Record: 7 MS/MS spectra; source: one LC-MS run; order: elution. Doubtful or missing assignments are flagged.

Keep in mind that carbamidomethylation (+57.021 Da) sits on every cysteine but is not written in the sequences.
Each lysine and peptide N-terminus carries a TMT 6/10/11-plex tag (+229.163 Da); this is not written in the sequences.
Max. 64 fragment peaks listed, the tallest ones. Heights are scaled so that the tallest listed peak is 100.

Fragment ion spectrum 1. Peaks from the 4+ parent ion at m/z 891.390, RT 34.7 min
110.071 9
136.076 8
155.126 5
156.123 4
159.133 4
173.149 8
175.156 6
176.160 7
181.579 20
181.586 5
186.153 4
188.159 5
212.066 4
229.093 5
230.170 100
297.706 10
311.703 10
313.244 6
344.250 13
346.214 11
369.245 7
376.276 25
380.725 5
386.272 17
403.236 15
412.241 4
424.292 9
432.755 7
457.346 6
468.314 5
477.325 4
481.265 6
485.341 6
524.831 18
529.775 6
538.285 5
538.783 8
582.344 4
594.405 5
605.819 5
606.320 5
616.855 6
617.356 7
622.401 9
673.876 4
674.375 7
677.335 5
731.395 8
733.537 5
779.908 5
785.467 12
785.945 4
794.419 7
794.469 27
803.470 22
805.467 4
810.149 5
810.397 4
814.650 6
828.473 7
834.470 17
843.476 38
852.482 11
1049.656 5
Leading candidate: RVHS(ph)NSS(ph)NYNNNNNNNS(ph)DSNNKK 30% / RVHS(ph)NSSNY(ph)NNNNNNNS(ph)DSNNKK 25% / RVHS(ph)NS(ph)SNYNNNNNNNS(ph)DSNNKK 20% / RVHS(ph)NSS(ph)NY(ph)NNNNNNNSDSNNKK 5%
The site of the modification is ambiguous.
Matched peaks, assuming the first:
110.071 9 imm. H
136.076 8 imm. Y
155.126 5 ?
156.123 4 ?
159.133 4 ?
173.149 8 ?
175.156 6 ?
176.160 7 ?
181.579 20 ?
181.586 5 ?
186.153 4 ?
188.159 5 ?
212.066 4 ?
229.093 5 ?
230.170 100 tag ion
297.706 10 ?
311.703 10 b3^2+
313.244 6 ?
344.250 13 ?
346.214 11 b4-H3PO4^2+
369.245 7 ?
376.276 25 y1
380.725 5 ?
386.272 17 b1
403.236 15 b5-H3PO4^2+
412.241 4 ?
424.292 9 y3^2+
432.755 7 ?
457.346 6 a2
468.314 5 b2-NH3
477.325 4 ?
481.265 6 ?
485.341 6 b2
524.831 18 y5^2+
529.775 6 ?
538.285 5 ?
538.783 8 ?
582.344 4 y6^2+
594.405 5 a3
605.819 5 ?
606.320 5 ?
616.855 6 y7-H3PO4^2+
617.356 7 y7-H3PO4^2+ 13C
622.401 9 b3
673.876 4 y8-H3PO4^2+
674.375 7 ?
677.335 5 ?
731.395 8 ?
733.537 5 y2
779.908 5 ?
785.467 12 ?
785.945 4 ?
794.419 7 ?
794.469 27 ?
803.470 22 ?
805.467 4 b5-H3PO4
810.149 5 ?
810.397 4 ?
814.650 6 ?
828.473 7 ?
834.470 17 ?
843.476 38 ?
852.482 11 ?
1049.656 5 ?

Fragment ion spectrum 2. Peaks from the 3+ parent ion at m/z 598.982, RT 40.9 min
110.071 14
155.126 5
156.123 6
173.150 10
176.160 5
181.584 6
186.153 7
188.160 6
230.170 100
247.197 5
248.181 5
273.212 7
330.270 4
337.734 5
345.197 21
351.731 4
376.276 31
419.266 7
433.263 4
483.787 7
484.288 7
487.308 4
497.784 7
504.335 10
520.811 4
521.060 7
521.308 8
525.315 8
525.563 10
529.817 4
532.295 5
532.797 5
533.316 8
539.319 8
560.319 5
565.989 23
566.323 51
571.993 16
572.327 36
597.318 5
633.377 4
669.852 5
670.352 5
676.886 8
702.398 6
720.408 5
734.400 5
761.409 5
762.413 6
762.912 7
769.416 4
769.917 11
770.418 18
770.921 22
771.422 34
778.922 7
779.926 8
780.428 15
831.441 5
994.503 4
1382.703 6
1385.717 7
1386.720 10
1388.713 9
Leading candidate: DKYES(ph)EQK picked at isotope +1 98%
Matched peaks:
110.071 14 ?
155.126 5 ?
156.123 6 ?
173.150 10 ?
176.160 5 ?
181.584 6 ?
186.153 7 ?
188.160 6 ?
230.170 100 tag ion
247.197 5 ?
248.181 5 ?
273.212 7 ?
330.270 4 ?
337.734 5 ?
345.197 21 b1
351.731 4 b2^2+
376.276 31 y1
419.266 7 ?
433.263 4 b3^2+
483.787 7 ?
484.288 7 ?
487.308 4 y2-NH3
497.784 7 b4^2+
504.335 10 y2
520.811 4 ?
521.060 7 ?
521.308 8 ?
525.315 8 ?
525.563 10 ?
529.817 4 ?
532.295 5 b5-H3PO4^2+
532.797 5 b5-H3PO4^2+ 13C
533.316 8 ?
539.319 8 ?
560.319 5 ?
565.989 23 p-H3PO4^3+
566.323 51 p-H3PO4^3+ 13C
571.993 16 ?
572.327 36 ?
597.318 5 ?
633.377 4 y3
669.852 5 ?
670.352 5 ?
676.886 8 ?
702.398 6 y4-H3PO4
720.408 5 ?
734.400 5 ?
761.409 5 ?
762.413 6 ?
762.912 7 ?
769.416 4 ?
769.917 11 ?
770.418 18 ?
770.921 22 ?
771.422 34 ?
778.922 7 ?
779.926 8 ?
780.428 15 ?
831.441 5 y5-H3PO4
994.503 4 y6-H3PO4
1382.703 6 ?
1385.717 7 ?
1386.720 10 ?
1388.713 9 ?

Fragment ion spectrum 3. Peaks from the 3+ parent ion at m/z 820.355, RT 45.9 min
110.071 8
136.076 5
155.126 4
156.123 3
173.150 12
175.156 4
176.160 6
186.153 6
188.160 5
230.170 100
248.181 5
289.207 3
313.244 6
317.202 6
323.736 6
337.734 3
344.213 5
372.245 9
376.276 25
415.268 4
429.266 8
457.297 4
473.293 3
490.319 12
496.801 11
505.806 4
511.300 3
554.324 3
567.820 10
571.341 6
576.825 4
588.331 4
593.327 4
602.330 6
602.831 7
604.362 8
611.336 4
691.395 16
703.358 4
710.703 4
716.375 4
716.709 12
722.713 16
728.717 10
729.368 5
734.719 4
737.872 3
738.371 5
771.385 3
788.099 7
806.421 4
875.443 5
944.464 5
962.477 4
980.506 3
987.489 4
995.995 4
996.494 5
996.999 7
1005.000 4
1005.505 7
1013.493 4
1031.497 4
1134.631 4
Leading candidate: SKS(ph)NYNSS(ph)S(ph)DSNNK 55% / SKS(ph)NYNS(ph)SS(ph)DSNNK 30% / SKS(ph)NYNS(ph)S(ph)SDSNNK 10%
The site of the modification is ambiguous.
Matched peaks, assuming the first:
110.071 8 ?
136.076 5 imm. Y
155.126 4 ?
156.123 3 ?
173.150 12 ?
175.156 4 ?
176.160 6 ?
186.153 6 ?
188.160 5 ?
230.170 100 tag ion
248.181 5 ?
289.207 3 a1
313.244 6 ?
317.202 6 b1
323.736 6 ?
337.734 3 b2^2+
344.213 5 ?
372.245 9 b3-H3PO4^2+
376.276 25 y1
415.268 4 ?
429.266 8 b4-H3PO4^2+
457.297 4 ?
473.293 3 y2-NH3
490.319 12 y2
496.801 11 ?
505.806 4 ?
511.300 3 ?
554.324 3 ?
567.820 10 b6-H3PO4^2+
571.341 6 ?
576.825 4 ?
588.331 4 ?
593.327 4 ?
602.330 6 ?
602.831 7 ?
604.362 8 y3
611.336 4 b7-H3PO4^2+
691.395 16 y4
703.358 4 ?
710.703 4 ?
716.375 4 ?
716.709 12 ?
722.713 16 ?
728.717 10 ?
729.368 5 ?
734.719 4 ?
737.872 3 ?
738.371 5 ?
771.385 3 ?
788.099 7 ?
806.421 4 y5
875.443 5 y6-H3PO4
944.464 5 ?
962.477 4 ?
980.506 3 ?
987.489 4 ?
995.995 4 ?
996.494 5 ?
996.999 7 ?
1005.000 4 ?
1005.505 7 ?
1013.493 4 ?
1031.497 4 ?
1134.631 4 b6-H3PO4

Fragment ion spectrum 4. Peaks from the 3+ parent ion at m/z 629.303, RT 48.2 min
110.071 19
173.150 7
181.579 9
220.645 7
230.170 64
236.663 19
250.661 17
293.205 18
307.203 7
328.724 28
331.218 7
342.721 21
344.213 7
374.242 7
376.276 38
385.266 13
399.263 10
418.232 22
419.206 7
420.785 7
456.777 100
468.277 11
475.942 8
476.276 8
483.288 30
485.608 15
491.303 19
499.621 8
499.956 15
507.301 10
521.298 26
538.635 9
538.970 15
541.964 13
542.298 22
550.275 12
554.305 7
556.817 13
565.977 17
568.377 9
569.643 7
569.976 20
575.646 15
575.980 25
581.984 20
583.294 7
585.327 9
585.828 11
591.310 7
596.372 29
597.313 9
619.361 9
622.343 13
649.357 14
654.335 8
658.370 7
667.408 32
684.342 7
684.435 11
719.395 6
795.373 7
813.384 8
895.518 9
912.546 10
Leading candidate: THGES(ph)NTNLMDK picked at isotope +1 85% / THGESNT(ph)NLMDK picked at isotope +1 5%
The site of the modification is ambiguous.
Matched peaks, assuming the first:
110.071 19 imm. H
173.150 7 ?
181.579 9 ?
220.645 7 ?
230.170 64 tag ion
236.663 19 ?
250.661 17 ?
293.205 18 ?
307.203 7 ?
328.724 28 ?
331.218 7 b1
342.721 21 ?
344.213 7 ?
374.242 7 ?
376.276 38 y1
385.266 13 ?
399.263 10 ?
418.232 22 ?
419.206 7 b6-H3PO4^2+
420.785 7 ?
456.777 100 ?
468.277 11 b2
475.942 8 ?
476.276 8 ?
483.288 30 ?
485.608 15 ?
491.303 19 y2
499.621 8 ?
499.956 15 ?
507.301 10 ?
521.298 26 ?
538.635 9 ?
538.970 15 ?
541.964 13 ?
542.298 22 ?
550.275 12 ?
554.305 7 ?
556.817 13 ?
565.977 17 ?
568.377 9 ?
569.643 7 ?
569.976 20 ?
575.646 15 ?
575.980 25 ?
581.984 20 ?
583.294 7 b9-H3PO4^2+
585.327 9 ?
585.828 11 ?
591.310 7 ?
596.372 29 ?
597.313 9 ?
619.361 9 ?
622.343 13 y3
649.357 14 ?
654.335 8 b4
658.370 7 ?
667.408 32 ?
684.342 7 ?
684.435 11 ?
719.395 6 ?
795.373 7 ?
813.384 8 ?
895.518 9 ?
912.546 10 ?

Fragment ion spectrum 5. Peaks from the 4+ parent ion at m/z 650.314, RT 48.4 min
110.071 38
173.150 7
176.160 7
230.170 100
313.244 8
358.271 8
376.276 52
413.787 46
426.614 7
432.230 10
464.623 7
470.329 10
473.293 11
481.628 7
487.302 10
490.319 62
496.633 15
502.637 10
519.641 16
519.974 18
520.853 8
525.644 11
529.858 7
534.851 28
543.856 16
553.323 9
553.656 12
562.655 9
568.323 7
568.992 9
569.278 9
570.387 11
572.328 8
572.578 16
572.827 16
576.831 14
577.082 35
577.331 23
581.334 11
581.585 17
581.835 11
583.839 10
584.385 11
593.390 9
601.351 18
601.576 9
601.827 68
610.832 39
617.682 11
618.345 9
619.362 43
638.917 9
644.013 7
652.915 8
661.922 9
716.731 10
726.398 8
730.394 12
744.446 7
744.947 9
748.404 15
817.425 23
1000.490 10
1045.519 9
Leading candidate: RKT(ph)IEVHS(ph)NS(ph)EENK 98%
Matched peaks:
110.071 38 imm. H
173.150 7 ?
176.160 7 ?
230.170 100 tag ion
313.244 8 ?
358.271 8 ?
376.276 52 y1
413.787 46 b3-H3PO4^2+
426.614 7 ?
432.230 10 ?
464.623 7 ?
470.329 10 b4-H3PO4^2+
473.293 11 y2-NH3
481.628 7 ?
487.302 10 ?
490.319 62 y2
496.633 15 ?
502.637 10 ?
519.641 16 ?
519.974 18 ?
520.853 8 ?
525.644 11 ?
529.858 7 ?
534.851 28 b5-H3PO4^2+
543.856 16 ?
553.323 9 ?
553.656 12 ?
562.655 9 ?
568.323 7 ?
568.992 9 ?
569.278 9 ?
570.387 11 ?
572.328 8 ?
572.578 16 ?
572.827 16 ?
576.831 14 ?
577.082 35 ?
577.331 23 ?
581.334 11 ?
581.585 17 ?
581.835 11 ?
583.839 10 b5^2+
584.385 11 b6-H3PO4^2+
593.390 9 ?
601.351 18 y3-H2O
601.576 9 ?
601.827 68 ?
610.832 39 ?
617.682 11 ?
618.345 9 ?
619.362 43 y3
638.917 9 ?
644.013 7 ?
652.915 8 b7-H3PO4^2+
661.922 9 ?
716.731 10 ?
726.398 8 ?
730.394 12 y4-H2O
744.446 7 ?
744.947 9 ?
748.404 15 y4
817.425 23 y5-H3PO4
1000.490 10 ?
1045.519 9 ?

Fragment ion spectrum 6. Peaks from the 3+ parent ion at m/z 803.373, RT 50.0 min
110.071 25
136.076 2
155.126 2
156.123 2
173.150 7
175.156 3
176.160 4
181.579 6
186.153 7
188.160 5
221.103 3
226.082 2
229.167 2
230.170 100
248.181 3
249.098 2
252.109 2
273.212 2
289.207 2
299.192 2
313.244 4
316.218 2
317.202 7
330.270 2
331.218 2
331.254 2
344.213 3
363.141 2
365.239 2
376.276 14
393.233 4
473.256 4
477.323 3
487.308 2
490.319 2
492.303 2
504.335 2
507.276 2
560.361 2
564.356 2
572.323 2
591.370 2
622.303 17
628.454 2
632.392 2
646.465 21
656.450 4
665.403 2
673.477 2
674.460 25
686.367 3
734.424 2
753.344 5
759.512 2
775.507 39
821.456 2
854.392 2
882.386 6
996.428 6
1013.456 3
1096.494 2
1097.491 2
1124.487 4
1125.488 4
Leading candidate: YNDMENQHNLSS(ph)TSTK picked at isotope +1 60% / YNDMENQHNLS(ph)STSTK picked at isotope +1 35%
The site of the modification is ambiguous.
Matched peaks, assuming the first:
110.071 25 imm. H
136.076 2 imm. Y
155.126 2 ?
156.123 2 ?
173.150 7 ?
175.156 3 ?
176.160 4 ?
181.579 6 ?
186.153 7 ?
188.160 5 ?
221.103 3 ?
226.082 2 ?
229.167 2 ?
230.170 100 tag ion
248.181 3 ?
249.098 2 ?
252.109 2 ?
273.212 2 ?
289.207 2 ?
299.192 2 ?
313.244 4 ?
316.218 2 ?
317.202 7 ?
330.270 2 ?
331.218 2 ?
331.254 2 ?
344.213 3 ?
363.141 2 ?
365.239 2 a1
376.276 14 y1
393.233 4 b1
473.256 4 ?
477.323 3 y2
487.308 2 ?
490.319 2 ?
492.303 2 ?
504.335 2 ?
507.276 2 b2
560.361 2 ?
564.356 2 y3
572.323 2 ?
591.370 2 ?
622.303 17 b3
628.454 2 ?
632.392 2 ?
646.465 21 ?
656.450 4 ?
665.403 2 y4
673.477 2 ?
674.460 25 ?
686.367 3 ?
734.424 2 y5-H3PO4
753.344 5 b4
759.512 2 ?
775.507 39 ?
821.456 2 y6-H3PO4
854.392 2 a5
882.386 6 b5
996.428 6 b6
1013.456 3 ?
1096.494 2 a7
1097.491 2 a7 13C
1124.487 4 b7
1125.488 4 b7 13C

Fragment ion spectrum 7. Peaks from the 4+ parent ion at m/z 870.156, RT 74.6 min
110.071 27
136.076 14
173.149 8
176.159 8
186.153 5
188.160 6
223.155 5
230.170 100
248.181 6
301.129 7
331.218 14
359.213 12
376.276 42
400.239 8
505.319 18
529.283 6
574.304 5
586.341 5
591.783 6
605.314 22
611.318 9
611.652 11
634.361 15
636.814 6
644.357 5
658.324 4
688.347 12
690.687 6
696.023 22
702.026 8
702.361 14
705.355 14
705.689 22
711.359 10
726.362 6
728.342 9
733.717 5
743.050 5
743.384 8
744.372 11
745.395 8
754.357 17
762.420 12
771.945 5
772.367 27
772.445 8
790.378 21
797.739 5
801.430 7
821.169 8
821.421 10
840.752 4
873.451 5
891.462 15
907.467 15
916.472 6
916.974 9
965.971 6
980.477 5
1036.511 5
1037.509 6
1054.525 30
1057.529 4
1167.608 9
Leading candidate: ENTNIMS(ph)RDKSDY(ph)HIYEQEEK picked at isotope +1 75% / ENTNIMS(ph)RDKS(ph)DYHIYEQEEK picked at isotope +1 15% / ENTNIMSRDKS(ph)DY(ph)HIYEQEEK picked at isotope +1 10%
The site of the modification is ambiguous.
Matched peaks, assuming the first:
110.071 27 imm. H
136.076 14 imm. Y
173.149 8 ?
176.159 8 ?
186.153 5 ?
188.160 6 ?
223.155 5 ?
230.170 100 tag ion
248.181 6 ?
301.129 7 ?
331.218 14 a1
359.213 12 b1
376.276 42 y1
400.239 8 ?
505.319 18 y2
529.283 6 ?
574.304 5 b3
586.341 5 ?
591.783 6 ?
605.314 22 ?
611.318 9 ?
611.652 11 ?
634.361 15 y3
636.814 6 b9-H3PO4^2+
644.357 5 ?
658.324 4 ?
688.347 12 b4
690.687 6 ?
696.023 22 ?
702.026 8 ?
702.361 14 ?
705.355 14 ?
705.689 22 ?
711.359 10 ?
726.362 6 ?
728.342 9 ?
733.717 5 ?
743.050 5 ?
743.384 8 ?
744.372 11 ?
745.395 8 y4-NH3
754.357 17 ?
762.420 12 y4
771.945 5 ?
772.367 27 ?
772.445 8 ?
790.378 21 ?
797.739 5 ?
801.430 7 b5
821.169 8 ?
821.421 10 ?
840.752 4 ?
873.451 5 y5-H2O
891.462 15 y5
907.467 15 ?
916.472 6 b12-H3PO4^2+
916.974 9 b12-H3PO4^2+ 13C
965.971 6 ?
980.477 5 ?
1036.511 5 y6-H2O
1037.509 6 y6-NH3
1054.525 30 y6
1057.529 4 ?
1167.608 9 y7

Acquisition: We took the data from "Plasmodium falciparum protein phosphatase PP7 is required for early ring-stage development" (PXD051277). The sample originates from Plasmodium falciparum 3D7. Sample conditions: strain: 3D7 DiCre PP7-HA:loxP; material: schizonts (saponin-lysed parasite pellet); medium: RPMI 1640 with Albumax II in human erythrocytes; extract: SMOAC phosphopeptide enrichment, basic reversed-phase fractionation; tmt channels: vehicle (DMSO) vs rapamycin-induced PP7 disruption, 5 each; fraction: fraction 4. Proteolysis: trypsin. The fragmentation method was HCD, and the measurements were made on Orbitrap Eclipse.